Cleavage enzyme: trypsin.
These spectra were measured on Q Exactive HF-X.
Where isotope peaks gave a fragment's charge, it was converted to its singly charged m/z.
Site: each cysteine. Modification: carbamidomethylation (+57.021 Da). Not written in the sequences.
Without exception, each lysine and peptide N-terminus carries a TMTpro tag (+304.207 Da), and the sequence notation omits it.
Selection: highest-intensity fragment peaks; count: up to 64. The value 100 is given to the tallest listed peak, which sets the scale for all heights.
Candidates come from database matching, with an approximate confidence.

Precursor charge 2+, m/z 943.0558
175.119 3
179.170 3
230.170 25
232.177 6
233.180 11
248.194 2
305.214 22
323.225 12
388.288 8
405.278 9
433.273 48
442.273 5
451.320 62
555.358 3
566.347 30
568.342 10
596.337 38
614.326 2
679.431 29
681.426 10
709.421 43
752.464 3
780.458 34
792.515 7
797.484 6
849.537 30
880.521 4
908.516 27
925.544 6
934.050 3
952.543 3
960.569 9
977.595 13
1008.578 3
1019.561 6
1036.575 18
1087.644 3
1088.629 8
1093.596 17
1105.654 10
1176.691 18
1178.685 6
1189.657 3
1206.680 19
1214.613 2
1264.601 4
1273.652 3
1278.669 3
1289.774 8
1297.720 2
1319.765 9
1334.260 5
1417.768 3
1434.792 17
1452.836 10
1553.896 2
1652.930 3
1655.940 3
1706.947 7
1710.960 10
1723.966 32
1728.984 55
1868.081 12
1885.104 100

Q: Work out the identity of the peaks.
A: precursor+ 1885.104, y1+ 451.320, b1+ 433.273, b3+ 709.421, b2+ 596.337, b4+ 780.458, y2+ 566.347, y5+ 849.537, y3+ 679.431, b5+ 908.516, tag ion 305.214, b8+ 1206.680, b6+ 1036.575, y8+ 1176.691, b7+ 1093.596, b10+ 1434.792, y6+ 977.595, y7+ 1105.654, a2+ 568.342, a3+ 681.426, y10+ 1452.836, b9+ 1319.765, y6-NH3+ 960.569, a1+ 405.278, y9+ 1289.774, y7-NH3+ 1088.629, y4+ 792.515, a8+ 1178.685, a5+ 880.521, b8-NH3+ 1189.657, precursor-H2O++ 934.050, a4+ 752.464, a6+ 1008.578, b10-NH3+ 1417.768, y7-H2O+ 1087.644

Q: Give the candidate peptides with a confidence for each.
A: QYLAQQGIIDK, secure, 99%

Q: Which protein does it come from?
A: 26S proteasome non-ATPase regulatory subunit 5 (PSMD5, A0A9F2Q2Y2), residues 247 to 257.